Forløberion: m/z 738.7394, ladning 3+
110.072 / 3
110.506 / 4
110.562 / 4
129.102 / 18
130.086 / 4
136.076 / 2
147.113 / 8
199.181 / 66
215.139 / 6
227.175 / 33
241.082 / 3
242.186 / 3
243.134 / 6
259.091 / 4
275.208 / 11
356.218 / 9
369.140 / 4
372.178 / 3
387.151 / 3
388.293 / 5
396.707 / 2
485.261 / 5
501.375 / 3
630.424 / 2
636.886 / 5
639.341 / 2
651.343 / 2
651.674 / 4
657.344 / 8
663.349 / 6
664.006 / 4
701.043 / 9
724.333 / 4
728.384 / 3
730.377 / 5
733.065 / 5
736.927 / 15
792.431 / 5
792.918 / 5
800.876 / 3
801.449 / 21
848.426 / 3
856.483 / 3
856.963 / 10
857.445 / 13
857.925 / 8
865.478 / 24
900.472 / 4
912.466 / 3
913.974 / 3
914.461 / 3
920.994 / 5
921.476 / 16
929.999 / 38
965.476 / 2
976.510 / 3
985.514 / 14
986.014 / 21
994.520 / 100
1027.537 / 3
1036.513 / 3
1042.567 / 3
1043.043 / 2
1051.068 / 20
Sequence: LLEEQEAEASRKAEEIIKK
Match probability: 99%
Calculated mass: 2213.1903 Da | Error: +2.7 ppm | Matched intensity: 79% | Organism: Akkermansia muciniphila | Precursor neutral mass: 2213.196 Da
Ions assigned:
994.520	y17^2+
199.181	a2
929.999	y16^2+
227.175	b2
865.478	y15^2+
801.449	y14^2+
986.014	y17-NH3^2+
1051.068	y18^2+
129.102	y1-H2O
736.927	y13^2+
985.514	y17-H2O^2+
275.208	y2
856.963	y15-NH3^2+
701.043	y18^3+
356.218	b3
147.113	y1
243.134	int LE
663.349	y17^3+
215.139	int LE-CO
920.994	y16-H2O^2+
636.886	y11^2+
388.293	y3
733.065	precursor-NH3^3+
485.261	b4
130.086	y1-NH3
369.140	int EEQ-H2O
259.091	int EE
501.375	y4
728.384	b13^2+
242.186	int IK
387.151	int EEQ
372.178	int LEE
241.082	int EE-H2O
630.424	y5

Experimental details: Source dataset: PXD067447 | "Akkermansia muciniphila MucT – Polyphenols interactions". The specimen is from Akkermansia muciniphila ATCC BAA-835. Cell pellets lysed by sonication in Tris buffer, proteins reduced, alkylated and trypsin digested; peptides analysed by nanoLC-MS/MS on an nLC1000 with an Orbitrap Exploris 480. Recorded for this sample: strain: MucT (ATCC BAA-835); material: cells; medium: basal medium; treatment: vehicle control; time: 12 h. Proteins were subjected to digestion with trypsin. Fragmentation by HCD; spectra measured on Orbitrap Exploris 480.